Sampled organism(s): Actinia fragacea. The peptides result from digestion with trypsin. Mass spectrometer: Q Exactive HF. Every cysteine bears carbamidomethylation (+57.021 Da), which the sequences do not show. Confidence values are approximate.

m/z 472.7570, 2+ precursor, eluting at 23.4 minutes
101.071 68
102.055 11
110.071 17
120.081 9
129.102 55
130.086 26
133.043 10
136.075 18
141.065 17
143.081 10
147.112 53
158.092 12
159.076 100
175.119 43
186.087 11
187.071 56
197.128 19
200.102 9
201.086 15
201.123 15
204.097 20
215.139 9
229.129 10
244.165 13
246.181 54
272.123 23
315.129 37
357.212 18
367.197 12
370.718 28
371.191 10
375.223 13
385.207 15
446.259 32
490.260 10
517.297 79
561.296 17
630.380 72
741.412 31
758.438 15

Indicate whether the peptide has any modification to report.
No, there is none to report.

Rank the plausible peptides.
DAQLAAEVK
ID confidence: 0.99
Close rivals: n/a

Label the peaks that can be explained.
159.08 → a2
517.30 → y5
630.38 → y6
101.07 → imm. Q
187.07 → b2
129.10 → y1-H2O
246.18 → y2
147.11 → y1
315.13 → b3
446.26 → y4
741.41 → y7-NH3
370.72 → y7-H2O²⁺
130.09 → y1-NH3
272.12 → internal AAE
357.21 → y3-H2O
758.44 → y7
385.21 → internal LAAE
201.09 → internal AE
375.22 → y3
102.06 → imm. E
143.08 → internal AA
371.19 → internal AAEV
200.10 → internal AQ

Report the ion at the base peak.
m/z 159.076 is assigned as a2, that is, the first 2 residues (DA), charge 1+, minus CO.

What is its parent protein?
E3 ubiquitin-protein ligase TRIM71-like (LOC116301665, A0A6P8III9, Actinia tenebrosa), residues 157 to 165.

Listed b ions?
b2 and b3.

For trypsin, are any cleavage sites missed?
None.